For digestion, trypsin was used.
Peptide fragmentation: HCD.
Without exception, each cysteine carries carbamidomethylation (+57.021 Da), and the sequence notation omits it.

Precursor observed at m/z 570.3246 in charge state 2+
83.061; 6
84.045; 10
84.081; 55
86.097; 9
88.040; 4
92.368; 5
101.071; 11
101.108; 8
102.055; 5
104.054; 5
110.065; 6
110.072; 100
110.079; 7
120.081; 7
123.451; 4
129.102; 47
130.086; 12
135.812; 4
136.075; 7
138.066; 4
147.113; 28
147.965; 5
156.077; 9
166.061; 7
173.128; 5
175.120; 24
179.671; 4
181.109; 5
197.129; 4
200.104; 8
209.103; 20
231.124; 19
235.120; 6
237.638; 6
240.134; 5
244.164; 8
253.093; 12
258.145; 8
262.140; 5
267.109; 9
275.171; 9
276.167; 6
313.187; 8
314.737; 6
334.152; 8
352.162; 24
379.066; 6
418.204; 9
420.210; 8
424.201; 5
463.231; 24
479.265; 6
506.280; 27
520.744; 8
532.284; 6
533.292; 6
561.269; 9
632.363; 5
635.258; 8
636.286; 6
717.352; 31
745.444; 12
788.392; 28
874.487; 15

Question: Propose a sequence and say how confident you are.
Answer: KHEIVLTGDK
Certainty: 0.99

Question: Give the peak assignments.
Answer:
84.045	imm E-H2O
84.081	imm K-NH3
86.097	imm L/I
88.040	imm D
101.108	a1
102.055	imm E
110.072	imm H
129.102	y1-H2O
130.086	y1-NH3
147.113	y1
258.145	y5-H2O++
262.140	y2
420.210	y4
479.265	internal-HEIV
506.280	y9++
533.292	y5
632.363	y6
745.444	y7
874.487	y8

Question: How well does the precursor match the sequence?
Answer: A theoretical m/z of 570.3246 puts the error at 0.0 ppm.